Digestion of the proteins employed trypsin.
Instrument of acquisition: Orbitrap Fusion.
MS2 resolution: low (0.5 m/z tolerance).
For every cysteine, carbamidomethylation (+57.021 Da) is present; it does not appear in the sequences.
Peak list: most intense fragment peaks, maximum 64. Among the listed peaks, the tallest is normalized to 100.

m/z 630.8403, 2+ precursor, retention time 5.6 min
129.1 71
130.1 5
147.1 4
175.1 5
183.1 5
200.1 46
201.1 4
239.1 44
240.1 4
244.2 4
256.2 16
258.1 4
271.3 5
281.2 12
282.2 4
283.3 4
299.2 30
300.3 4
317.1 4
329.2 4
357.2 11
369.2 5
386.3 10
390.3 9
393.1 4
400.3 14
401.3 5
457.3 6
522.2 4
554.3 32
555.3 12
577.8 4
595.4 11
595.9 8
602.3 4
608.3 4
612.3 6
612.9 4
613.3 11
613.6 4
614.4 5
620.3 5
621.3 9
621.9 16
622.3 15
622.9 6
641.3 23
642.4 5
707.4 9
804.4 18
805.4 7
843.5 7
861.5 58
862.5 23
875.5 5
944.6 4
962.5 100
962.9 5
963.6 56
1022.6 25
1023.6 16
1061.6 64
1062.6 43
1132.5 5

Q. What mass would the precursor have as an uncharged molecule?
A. 1259.666 Da; that is (m/z − 1.00728) times 2.

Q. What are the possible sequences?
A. AKVTGYSPAPNR, 0.99

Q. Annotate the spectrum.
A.
m/z 175.1: y1
m/z 386.3: y3
m/z 554.3: y5
m/z 641.3: y6
m/z 804.4: y7
m/z 861.5: y8
m/z 962.5: y9
m/z 1061.6: y10
m/z 595.4: y11++
m/z 200.1: b2
m/z 299.2: b3
m/z 400.3: b4
m/z 620.3: b6
m/z 707.4: b7
m/z 875.5: b9
m/z 369.2: y3-NH3
m/z 843.5: y8-H2O
m/z 183.1: b2-NH3
m/z 281.2: b3-H2O
m/z 602.3: b6-H2O
m/z 621.9: p-H2O++
m/z 401.3: b4 isotope
m/z 555.3: y5 isotope
m/z 642.4: y6 isotope
m/z 805.4: y7 isotope
m/z 862.5: y8 isotope
m/z 1062.6: y10 isotope

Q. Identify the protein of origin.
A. Trans-sialidase (Nmar_0559, A9A242), residues 142 to 153 (not unique: other genes encoding it, 1).

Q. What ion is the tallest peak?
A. The peak at m/z 962.5 comes from y9, that is, the last 9 residues (TGYSPAPNR), charge 1+.